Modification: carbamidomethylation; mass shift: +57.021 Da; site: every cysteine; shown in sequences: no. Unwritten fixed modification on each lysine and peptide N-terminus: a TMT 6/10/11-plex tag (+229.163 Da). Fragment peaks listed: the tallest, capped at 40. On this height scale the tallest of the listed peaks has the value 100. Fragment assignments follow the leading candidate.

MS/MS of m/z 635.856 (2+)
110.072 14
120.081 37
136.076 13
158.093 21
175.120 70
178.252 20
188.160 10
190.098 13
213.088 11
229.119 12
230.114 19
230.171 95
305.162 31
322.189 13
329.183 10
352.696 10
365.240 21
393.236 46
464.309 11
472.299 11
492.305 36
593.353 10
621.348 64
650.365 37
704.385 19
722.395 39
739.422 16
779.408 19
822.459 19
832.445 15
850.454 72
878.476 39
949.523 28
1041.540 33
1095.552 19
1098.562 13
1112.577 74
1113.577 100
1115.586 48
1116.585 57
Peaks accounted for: 175.120 [y1+ +R]; 322.189 [y2+ +F]; 650.365 [y5+ +TQV]; 779.408 [y6+ +E]; 878.476 [y7+ +V]; 393.236 [b1+ +Y]; 492.305 [b2+ +V]; 621.348 [b3+ +E]; 722.395 [b4+ +T]; 850.454 [b5+ +Q]; 949.523 [b6+ +V]; 158.093 [y1-NH3+]; 305.162 [y2-NH3+]; 704.385 [b4-H2O+]; 832.445 [b5-H2O+]; 365.240 [a1+]; 464.309 [a2+]; 593.353 [a3+]; 822.459 [a5+]; 229.119 [internal VE]; 230.114 [internal TQ]; 329.183 [internal TQV]; 120.081 [imm(F)]; 136.076 [imm(Y)]; 230.171 [intact tag]
Candidate peptides:
* YVETQVFR: 99%
Modified residues: only the fixed ones
Formula: C56[13C]4H92N13[15N]O16
Calculated mass: 1269.6920 Da
Share of listed intensity explained: 64%
Cleavages seen: 7 of 7
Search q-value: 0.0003
From protein: ATP synthase gamma chain (atpG, B8FZ35)
Location: 216-223
Taxon: Desulfitobacterium hafniense
Neutral mass: 1269.697 Da
Residues whose order the peaks leave open: none

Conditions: Species sampled: Desulfitobacterium hafniense DCB-2. Experimental condition: strain: DCB-2; material: cells; extract: OFF-Gel peptide fraction; fraction: 03. The proteins underwent trypsin digestion. These are HCD spectra acquired on Orbitrap Fusion Lumos.